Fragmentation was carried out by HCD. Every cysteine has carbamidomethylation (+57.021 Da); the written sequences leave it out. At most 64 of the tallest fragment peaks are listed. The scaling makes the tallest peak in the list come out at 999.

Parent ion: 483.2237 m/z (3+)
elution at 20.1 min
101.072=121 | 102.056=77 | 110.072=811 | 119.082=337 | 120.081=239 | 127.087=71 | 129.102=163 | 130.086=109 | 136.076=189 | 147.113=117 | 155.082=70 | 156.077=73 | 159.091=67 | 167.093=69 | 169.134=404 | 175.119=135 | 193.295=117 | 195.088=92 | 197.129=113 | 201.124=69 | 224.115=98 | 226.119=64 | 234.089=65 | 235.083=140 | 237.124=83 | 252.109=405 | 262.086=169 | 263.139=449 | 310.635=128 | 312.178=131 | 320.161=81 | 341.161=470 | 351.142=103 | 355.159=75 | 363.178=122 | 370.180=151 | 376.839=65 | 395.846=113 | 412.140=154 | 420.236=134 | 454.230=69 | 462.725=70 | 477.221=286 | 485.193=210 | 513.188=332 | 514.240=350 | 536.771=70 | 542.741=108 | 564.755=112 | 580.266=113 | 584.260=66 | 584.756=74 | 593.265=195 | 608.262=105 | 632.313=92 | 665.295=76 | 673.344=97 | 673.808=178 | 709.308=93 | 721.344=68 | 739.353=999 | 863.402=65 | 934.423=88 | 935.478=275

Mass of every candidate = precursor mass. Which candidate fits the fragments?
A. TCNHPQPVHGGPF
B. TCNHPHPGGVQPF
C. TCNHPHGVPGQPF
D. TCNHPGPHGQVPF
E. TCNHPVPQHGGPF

E, namely TCNHPVPQHGGPF. Matches among the b and y ions: 11 for A, 7 for B, 7 for C, 7 for D and 15 for E.

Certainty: confident, 99%
Assignments: Q immonium 101.072 | H immonium 110.072 | F immonium 120.081 | internal GP-CO 127.087 | internal GP 155.082 | internal HG-CO 167.093 | internal PV-CO 169.134 | internal HG 195.088 | internal PV 197.129 | internal NH-CO 224.115 | internal PQ 226.119 | a2 234.089 | internal NH 252.109 | b2 262.086 | y2 263.139 | y3 320.161 | b6++ 355.159 | internal PQH 363.178 | y7++ 370.180 | internal CNH 412.140 | parent-H2O+++ 477.221 | a4 485.193 | b4 513.188 | y5 514.240 | y10++ 536.771 | b10++ 564.755 | b11-H2O++ 584.260 | b11-NH3++ 584.756 | b11++ 593.265 | y12-NH3++ 665.295 | y12++ 673.808 | b6 709.308 | y7 739.353 | b8 934.423 | y9 935.478